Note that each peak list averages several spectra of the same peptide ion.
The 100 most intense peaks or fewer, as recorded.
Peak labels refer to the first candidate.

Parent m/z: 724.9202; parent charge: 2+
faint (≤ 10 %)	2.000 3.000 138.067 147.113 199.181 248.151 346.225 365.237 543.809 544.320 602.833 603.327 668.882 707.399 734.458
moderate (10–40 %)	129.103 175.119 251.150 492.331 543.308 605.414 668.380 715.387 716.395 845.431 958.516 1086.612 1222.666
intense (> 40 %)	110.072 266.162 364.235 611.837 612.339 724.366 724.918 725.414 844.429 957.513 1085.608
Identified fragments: 175.119 -> y1; 544.320 -> y5; 715.387 -> y7; 844.429 -> y8; 957.513 -> y9; 1085.608 -> y10; 543.308 -> y10++; 1222.666 -> y11; 611.837 -> y11++; 668.380 -> y12++; 364.235 -> b3; 492.331 -> b4; 605.414 -> b5; 734.458 -> b6; 602.833 -> y11-H2O++; 603.327 -> y11-NH3++; 346.225 -> b3-H2O; 199.181 -> a2; 724.918 -> parent++; 251.150 -> internal LH; 266.162 -> internal HK; 110.072 -> imm. H; 365.237 -> b3 isotope; 543.809 -> y10++ isotope; 612.339 -> y11++ isotope; 668.882 -> y12++ isotope; 716.395 -> y7 isotope; 725.414 -> parent++ isotope; 845.431 -> y8 isotope; 958.516 -> y9 isotope; 1086.612 -> y10 isotope
Sequences that fit: {"ILHKLEGNGQLAR": "99%"}
PTMs: none
Theoretical neutral mass: 1447.8259 Da
Bond coverage: 8 of 12
Protein match: Regulator of sigma D (rsd, P0AFX4)
Residues: 76-88
Organism: Escherichia coli

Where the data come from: The sample was obtained from Escherichia coli. Ions fragmented via HCD.